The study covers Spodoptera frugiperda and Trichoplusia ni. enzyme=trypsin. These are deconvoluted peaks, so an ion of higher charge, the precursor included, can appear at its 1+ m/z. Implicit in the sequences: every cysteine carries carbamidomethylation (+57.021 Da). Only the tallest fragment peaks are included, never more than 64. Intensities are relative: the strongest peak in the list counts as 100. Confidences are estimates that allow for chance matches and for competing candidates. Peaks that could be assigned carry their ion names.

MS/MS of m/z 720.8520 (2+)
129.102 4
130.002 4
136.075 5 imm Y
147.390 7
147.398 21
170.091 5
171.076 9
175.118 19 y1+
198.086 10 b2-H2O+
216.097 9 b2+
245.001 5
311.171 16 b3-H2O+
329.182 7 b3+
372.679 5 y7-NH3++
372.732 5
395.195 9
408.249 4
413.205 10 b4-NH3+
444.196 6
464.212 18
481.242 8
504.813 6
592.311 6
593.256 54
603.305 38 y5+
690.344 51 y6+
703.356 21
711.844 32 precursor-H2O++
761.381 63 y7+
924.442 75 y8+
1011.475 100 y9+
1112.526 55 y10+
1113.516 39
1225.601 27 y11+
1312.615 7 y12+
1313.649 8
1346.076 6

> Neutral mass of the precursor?
In daltons, 1439.689, from (m/z − 1.00728) × 2.

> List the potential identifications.
QSLTSYASPTTER (prob. 0.99)

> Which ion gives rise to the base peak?
m/z 1011.475 is identified as y9+, representing the last 9 residues (SYASPTTER), charge 1+.

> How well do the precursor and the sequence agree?
The theoretical value, m/z 720.8519, yields a relative error of +0.1 ppm.

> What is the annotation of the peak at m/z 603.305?
mz=603.305; ion=y5+; description=the last 5 residues (PTTER), charge 1+